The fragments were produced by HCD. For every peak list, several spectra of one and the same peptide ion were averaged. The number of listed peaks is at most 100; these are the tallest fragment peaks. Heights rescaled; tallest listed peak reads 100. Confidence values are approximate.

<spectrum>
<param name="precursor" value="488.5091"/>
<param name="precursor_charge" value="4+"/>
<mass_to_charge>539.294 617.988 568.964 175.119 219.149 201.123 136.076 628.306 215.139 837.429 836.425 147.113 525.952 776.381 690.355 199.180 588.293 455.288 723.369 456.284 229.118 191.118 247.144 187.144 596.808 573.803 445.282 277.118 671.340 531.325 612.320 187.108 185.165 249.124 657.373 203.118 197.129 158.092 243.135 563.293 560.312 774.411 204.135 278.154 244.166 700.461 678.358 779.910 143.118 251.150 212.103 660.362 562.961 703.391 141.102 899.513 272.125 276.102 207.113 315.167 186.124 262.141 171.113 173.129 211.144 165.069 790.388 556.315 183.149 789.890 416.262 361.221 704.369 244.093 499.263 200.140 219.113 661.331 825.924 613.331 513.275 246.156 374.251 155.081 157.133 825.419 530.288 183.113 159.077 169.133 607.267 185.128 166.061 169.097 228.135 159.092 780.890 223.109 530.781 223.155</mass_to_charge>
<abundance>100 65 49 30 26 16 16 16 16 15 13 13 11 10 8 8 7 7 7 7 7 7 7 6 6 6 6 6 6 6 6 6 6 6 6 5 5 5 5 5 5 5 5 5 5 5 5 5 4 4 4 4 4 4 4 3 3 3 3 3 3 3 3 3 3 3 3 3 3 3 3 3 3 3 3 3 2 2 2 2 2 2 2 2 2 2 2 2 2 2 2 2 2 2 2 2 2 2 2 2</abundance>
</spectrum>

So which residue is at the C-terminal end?
Residue: arginine (R).

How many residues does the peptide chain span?
The peptide is 16 residues long.

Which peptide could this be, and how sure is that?
* VFEINRN[Deamidated]FRNEGISVR - 95%

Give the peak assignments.
mz,ion
175.119,y1
361.221,y3
531.325,y5
660.362,y6
774.411,y7
539.294,y9++
596.808,y10++
525.952,y13+++
568.964,y14+++
617.988,y15+++
247.144,b2
158.092,y1-NH3
530.288,y9-H2O++
530.781,y9-NH3++
588.293,y10-NH3++
723.369,y12-NH3++
779.910,y13-NH3++
219.149,a2
143.118,internal GI-CO
169.097,internal SV-H2O
171.113,internal GI
173.129,internal IS-CO
183.113,internal IS-H2O
187.108,internal SV
200.140,internal IN-CO
201.123,internal IS
215.139,internal EI-CO
228.135,internal IN
243.135,internal EI
244.093,internal NE
249.124,internal FE-CO
277.118,internal FE
499.263,internal INRN[Deamidated]
513.275,internal EINR

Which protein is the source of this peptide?
Lysine--tRNA ligase (lysS, P0A8N3), residues 255 to 270 (shared; other genes: 1).

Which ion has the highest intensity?
At m/z 539.294 the ion is y9++, which denotes the last 9 residues (FRNEGISVR), charge 2+.